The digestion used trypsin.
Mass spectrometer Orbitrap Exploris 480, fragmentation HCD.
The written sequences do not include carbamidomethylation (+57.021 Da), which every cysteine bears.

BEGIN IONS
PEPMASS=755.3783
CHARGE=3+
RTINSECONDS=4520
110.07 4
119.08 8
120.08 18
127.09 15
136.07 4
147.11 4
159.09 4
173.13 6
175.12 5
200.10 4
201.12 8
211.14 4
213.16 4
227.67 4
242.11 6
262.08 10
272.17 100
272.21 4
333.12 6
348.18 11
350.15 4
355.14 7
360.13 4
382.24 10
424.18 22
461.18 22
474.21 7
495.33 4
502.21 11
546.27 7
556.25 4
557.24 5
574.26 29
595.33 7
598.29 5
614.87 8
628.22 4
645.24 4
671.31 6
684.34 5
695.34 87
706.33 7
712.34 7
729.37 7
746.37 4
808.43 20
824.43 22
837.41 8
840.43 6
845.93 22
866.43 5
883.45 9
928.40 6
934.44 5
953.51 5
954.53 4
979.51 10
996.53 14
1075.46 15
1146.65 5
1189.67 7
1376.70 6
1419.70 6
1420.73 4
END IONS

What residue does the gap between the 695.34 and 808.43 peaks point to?
Observed 113.09, residue mass 113.08, matched to leucine or isoleucine (L/I).

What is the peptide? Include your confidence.
TCAQLPPCFPIK[Carbamyl]IPPNDPR (fairly confident, 90%)

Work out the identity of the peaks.
175.12,y1
272.17,y2
598.29,y5
695.34,y6
348.18,y6^2
808.43,y7
979.51,y8
1189.67,y10
595.33,y10^2
845.93,y14^2
262.08,b2
333.12,b3
461.18,b4
574.26,b5
671.31,b6
928.40,b8
1075.46,b9
556.25,b5-H2O
557.24,b5-NH3
546.27,a5
200.10,int. AQ
211.14,int. LP
355.14,int. PPC
360.13,int. CAQ
382.24,int. PIK[Carbamyl]
424.18,int. PPND
495.33,int. PIK[Carbamyl]I
502.21,int. PPCF
712.34,int. PPCFPI
120.08,immonium F